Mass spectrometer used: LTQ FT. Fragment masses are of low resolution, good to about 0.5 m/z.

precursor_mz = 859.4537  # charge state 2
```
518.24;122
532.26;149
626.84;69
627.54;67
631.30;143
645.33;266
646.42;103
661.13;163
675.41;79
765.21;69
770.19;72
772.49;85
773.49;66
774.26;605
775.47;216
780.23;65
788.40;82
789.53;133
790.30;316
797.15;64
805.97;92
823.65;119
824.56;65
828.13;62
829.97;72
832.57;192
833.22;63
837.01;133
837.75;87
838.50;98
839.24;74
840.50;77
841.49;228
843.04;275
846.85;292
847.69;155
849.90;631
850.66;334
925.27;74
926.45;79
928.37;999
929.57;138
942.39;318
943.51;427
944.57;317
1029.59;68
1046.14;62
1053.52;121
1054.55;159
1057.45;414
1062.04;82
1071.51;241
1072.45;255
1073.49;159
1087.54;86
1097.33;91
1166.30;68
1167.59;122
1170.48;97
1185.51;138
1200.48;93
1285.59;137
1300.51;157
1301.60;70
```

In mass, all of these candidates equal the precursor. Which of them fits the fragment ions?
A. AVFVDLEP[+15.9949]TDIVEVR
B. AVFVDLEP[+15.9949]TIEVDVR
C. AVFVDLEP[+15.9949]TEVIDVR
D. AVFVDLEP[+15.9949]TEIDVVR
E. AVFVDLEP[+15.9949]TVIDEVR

Select E (AVFVDLEP[+15.9949]TVIDEVR). Compare the matched b and y ions: 7 for A, 7 for B, 7 for C, 7 for D and 11 for E.

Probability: 99%
Fragment assignments: 518.24: y4 | 532.26: b5 | 631.30: y5 | 645.33: b6 | 646.42: b6 13C | 774.26: b7 or y13^2+ | 926.45: y8-H2O | 1073.49: y9 | 1087.54: b10 | 1200.48: b11